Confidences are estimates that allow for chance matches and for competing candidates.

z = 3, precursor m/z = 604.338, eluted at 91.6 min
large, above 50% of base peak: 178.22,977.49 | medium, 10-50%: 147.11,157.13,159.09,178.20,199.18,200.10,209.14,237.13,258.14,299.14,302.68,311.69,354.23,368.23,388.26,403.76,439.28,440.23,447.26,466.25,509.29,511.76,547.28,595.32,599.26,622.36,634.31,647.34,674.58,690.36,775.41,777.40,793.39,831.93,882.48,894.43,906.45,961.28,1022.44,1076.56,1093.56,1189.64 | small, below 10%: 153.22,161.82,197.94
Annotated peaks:
mz,ion
147.11,y1 +K
388.26,y3 +LQ
775.41,y6 +NSW
906.45,y7 +M
977.49,y8 +A
1076.56,y9 +V
1189.64,y10 +I
595.32,y10^2+
237.13,b2 +HV
509.29,b5 +GSK
622.36,b6 +L
311.69,b6^2+
368.23,b7^2+ +I
258.14,y2-NH3
302.68,b6-H2O^2+
209.14,a2
159.09,immonium W
Call: HVGSKLIVAMNSWLQK
P(correct): 99%
Share of listed intensity explained: 45%; Order taken from the database: H1-V2, G3-K5, N11-W13, L14-Q15

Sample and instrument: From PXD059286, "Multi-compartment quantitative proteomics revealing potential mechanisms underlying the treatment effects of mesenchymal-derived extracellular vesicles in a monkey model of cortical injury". The analysed material came from Macaca mulatta. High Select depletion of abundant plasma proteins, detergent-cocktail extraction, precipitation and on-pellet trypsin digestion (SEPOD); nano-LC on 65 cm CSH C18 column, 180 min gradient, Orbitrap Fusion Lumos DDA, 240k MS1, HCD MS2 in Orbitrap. Recorded for this sample: material: depleted plasma; health: cortical injury of primary motor cortex; time: 14 days after injury (before second infusion). Protease used: trypsin. Precursors were fragmented using HCD; instrument: Orbitrap Fusion Lumos.